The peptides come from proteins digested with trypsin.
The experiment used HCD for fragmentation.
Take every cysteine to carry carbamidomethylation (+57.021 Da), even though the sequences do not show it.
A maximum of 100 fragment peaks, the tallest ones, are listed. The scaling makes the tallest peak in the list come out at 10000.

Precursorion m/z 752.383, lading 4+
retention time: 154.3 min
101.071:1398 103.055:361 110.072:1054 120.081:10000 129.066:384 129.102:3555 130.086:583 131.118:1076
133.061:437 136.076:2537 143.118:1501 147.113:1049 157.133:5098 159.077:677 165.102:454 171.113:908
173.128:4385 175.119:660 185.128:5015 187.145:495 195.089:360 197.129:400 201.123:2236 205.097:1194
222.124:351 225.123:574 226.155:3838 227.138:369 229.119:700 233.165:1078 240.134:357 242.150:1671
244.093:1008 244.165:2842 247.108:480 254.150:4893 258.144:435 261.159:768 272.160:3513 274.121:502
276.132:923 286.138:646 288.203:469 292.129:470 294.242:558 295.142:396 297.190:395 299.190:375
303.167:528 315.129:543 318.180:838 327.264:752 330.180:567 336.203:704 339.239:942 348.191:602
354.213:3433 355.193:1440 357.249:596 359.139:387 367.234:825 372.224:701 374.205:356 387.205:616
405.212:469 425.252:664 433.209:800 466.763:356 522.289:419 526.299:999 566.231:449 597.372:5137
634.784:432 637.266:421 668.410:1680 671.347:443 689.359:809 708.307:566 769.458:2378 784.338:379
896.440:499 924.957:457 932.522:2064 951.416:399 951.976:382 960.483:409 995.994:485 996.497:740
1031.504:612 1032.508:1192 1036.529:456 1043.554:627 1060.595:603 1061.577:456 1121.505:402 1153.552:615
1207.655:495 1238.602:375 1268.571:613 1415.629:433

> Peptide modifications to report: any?
No, nothing to report.

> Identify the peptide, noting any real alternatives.
LASLFGLDQAAAGHGNEFFQYTAPKQPK (prob. 0.99)

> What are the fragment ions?
101.071 is Imm-Q, 110.072 is Imm-H, 120.081 is Imm-F, 129.066 is AG internal, 129.102 is y1-H2O, 130.086 is y1-NH3, 136.076 is Imm-Y, 143.118 is GL-CO internal, 147.113 is y1, 157.133 is a2, 159.077 is AS internal, 171.113 is GL internal, 173.128 is SL-CO internal, 185.128 is b2, 195.089 is GH internal, 201.123 is SL internal, 205.097 is FG internal, 226.155 is y2-H2O, 227.138 is y2-NH3, 229.119 is LD internal, 233.165 is LF-CO internal, 242.150 is y4-NH3 2+, 244.093 is DQ internal, 244.165 is y2, 254.150 is b3-H2O, 261.159 is LF internal, 272.160 is b3, 276.132 is FQ internal, 286.138 is GLD internal, 292.129 is QY internal, 295.142 is FF internal, 297.190 is APK internal, 299.190 is y5 2+, 315.129 is DQA internal, 318.180 is LFG internal, 330.180 is SLF-H2O internal, 348.191 is SLF internal, 354.213 is y3-H2O, 355.193 is y3-NH3, 367.234 is b4-H2O, 372.224 is y3, 405.212 is SLFG internal, 425.252 is APKQ internal, 433.209 is FGLD internal, 466.763 is y8 2+, 597.372 is y5, 668.410 is y6, 769.458 is y7, 896.440 is y15 2+, 924.957 is y16 2+, 932.522 is y8, 960.483 is y17 2+, 995.994 is y18 2+, 996.497 is y18 2+ isotope, 1031.504 is y19 2+, 1043.554 is y9-NH3, 1207.655 is y10